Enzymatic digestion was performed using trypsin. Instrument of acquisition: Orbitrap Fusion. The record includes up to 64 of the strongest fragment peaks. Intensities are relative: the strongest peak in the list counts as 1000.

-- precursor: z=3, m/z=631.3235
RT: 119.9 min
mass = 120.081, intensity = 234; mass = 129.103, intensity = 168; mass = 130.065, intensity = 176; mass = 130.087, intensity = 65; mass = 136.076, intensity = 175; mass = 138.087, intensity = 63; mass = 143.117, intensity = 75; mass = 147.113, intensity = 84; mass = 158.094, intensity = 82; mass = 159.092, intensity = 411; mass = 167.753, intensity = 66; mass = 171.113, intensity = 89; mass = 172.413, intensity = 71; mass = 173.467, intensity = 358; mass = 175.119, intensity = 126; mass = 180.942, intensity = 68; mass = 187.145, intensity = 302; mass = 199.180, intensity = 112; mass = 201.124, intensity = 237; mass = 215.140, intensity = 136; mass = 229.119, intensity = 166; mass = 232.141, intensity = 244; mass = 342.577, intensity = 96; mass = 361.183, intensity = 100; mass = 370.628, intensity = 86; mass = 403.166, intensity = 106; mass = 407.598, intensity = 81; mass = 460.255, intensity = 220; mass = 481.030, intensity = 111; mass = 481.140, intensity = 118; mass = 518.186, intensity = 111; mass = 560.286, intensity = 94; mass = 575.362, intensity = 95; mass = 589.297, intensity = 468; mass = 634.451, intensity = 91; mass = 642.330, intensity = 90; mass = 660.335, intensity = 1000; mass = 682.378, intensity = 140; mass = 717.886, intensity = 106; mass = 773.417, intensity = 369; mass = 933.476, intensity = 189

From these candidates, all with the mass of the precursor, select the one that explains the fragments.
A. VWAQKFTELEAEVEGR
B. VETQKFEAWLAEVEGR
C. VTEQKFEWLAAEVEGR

The answer is B. Matched b and y ions per candidate: 6 for A, 11 for B and 8 for C.

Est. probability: 99%
Labelled peaks: 175.119 (y_1); 232.141 (y_2); 361.183 (y_3); 460.255 (y_4); 589.297 (y_5); 660.335 (y_6); 773.417 (y_7); 717.886 (y_12²⁺); 229.119 (b_2); 933.476 (b_8); 560.286 (b_9²⁺); 158.094 (y_1-NH3); 642.330 (y_6-H2O); 201.124 (a_2); 120.081 (Imm-F); 159.092 (Imm-W)